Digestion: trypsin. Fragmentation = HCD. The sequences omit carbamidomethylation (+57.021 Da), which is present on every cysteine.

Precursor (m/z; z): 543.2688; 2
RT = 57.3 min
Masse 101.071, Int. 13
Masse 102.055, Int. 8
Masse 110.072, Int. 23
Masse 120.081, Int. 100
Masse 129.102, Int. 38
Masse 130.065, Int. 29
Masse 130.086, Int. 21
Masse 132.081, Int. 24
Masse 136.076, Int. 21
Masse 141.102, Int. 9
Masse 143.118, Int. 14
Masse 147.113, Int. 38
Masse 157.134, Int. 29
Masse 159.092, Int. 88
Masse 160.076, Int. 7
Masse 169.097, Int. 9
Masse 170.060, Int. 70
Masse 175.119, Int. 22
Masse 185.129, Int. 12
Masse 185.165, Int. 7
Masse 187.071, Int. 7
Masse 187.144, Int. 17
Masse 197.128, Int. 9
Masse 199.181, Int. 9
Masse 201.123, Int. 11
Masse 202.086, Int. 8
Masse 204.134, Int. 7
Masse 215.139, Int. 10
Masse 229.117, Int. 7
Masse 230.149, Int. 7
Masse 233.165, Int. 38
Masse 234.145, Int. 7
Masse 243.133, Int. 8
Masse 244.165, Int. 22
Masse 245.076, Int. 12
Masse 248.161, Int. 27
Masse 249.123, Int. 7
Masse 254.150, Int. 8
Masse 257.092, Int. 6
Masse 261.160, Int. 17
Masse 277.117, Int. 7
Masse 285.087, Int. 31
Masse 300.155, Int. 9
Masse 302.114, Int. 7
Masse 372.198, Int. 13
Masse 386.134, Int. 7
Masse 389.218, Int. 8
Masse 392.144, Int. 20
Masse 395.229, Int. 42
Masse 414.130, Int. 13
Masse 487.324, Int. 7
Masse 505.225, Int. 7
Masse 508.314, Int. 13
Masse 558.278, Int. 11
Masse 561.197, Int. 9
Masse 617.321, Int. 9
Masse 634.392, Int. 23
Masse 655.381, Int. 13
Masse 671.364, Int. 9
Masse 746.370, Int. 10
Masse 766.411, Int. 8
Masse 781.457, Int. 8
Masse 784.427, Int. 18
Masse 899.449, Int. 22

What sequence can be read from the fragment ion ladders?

The uncharged mass of the precursor at m/z 543.2688 (2+) is 1084.523 Da.

The y series is read from the C-terminus and starts from water plus a proton (19.018):
y1 147.113: +128.095 = K
y2 248.161: +101.048 = T
y3 395.229: +147.068 = F
y4 508.314: +113.085 = L/I
y5 655.381: +147.067 = F
y6 784.427: +129.046 = E
y7 899.449: +115.022 = D
From the last y ion up to MH+: 186.08 = W

matched_peptide = WDEFIFTK; calculated_mass = 1084.523 Da. Note that the steps do not separate L from I.

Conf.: 99%
Ion assignments: Imm-E at 102.055 | Imm-F at 120.081 | y1-H2O at 129.102 | y1-NH3 at 130.086 | y1 at 147.113 | Imm-W at 159.092 | y2-H2O at 230.149 | y2 at 248.161 | b2 at 302.114 | internal-DEF at 392.144 | y3 at 395.229 | y4 at 508.314 | y5 at 655.381 | y6-H2O at 766.411 | y6 at 784.427 | y7 at 899.449